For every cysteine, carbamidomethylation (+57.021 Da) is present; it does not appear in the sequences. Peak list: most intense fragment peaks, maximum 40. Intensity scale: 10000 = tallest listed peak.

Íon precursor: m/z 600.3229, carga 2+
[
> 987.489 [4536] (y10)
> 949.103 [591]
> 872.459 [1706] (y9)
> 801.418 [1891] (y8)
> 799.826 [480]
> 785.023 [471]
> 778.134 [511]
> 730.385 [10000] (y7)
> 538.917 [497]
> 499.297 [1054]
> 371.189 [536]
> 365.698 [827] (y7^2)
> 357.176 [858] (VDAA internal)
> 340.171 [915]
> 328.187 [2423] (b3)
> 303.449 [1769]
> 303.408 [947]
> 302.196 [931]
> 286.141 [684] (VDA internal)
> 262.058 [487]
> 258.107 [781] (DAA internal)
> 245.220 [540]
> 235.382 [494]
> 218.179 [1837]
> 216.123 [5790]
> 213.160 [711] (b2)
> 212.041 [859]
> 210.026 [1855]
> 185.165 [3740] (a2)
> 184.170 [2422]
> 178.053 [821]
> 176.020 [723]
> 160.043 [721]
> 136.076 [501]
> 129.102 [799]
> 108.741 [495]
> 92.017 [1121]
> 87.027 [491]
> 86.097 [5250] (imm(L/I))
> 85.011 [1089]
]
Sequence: IVDAAPSVANSR
How sure: 0.90
Mods: none | Molecular formula: C50H86N16O18 | Share of listed intensity explained: 53% | Cleavages seen: 4 of 11 | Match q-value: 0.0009 | Protein: Chromatin target of PRMT1 protein C-terminal domain-containing protein (Dvir\GJ24596, B4LZQ7) | Organism: Drosophila virilis | Neutral mass: 1198.631 Da | Order not shown by the fragments: I1-V2, P6-R12

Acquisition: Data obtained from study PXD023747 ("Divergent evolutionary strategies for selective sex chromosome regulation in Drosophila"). Organism: Drosophila virilis. Conditions of this sample: treatment: FLAG-only control pull-down; extract: anti-FLAG affinity purification, on-bead tryptic digest. Proteolytic enzyme: trypsin. Instrument: Q Exactive HF (fragmentation by HCD).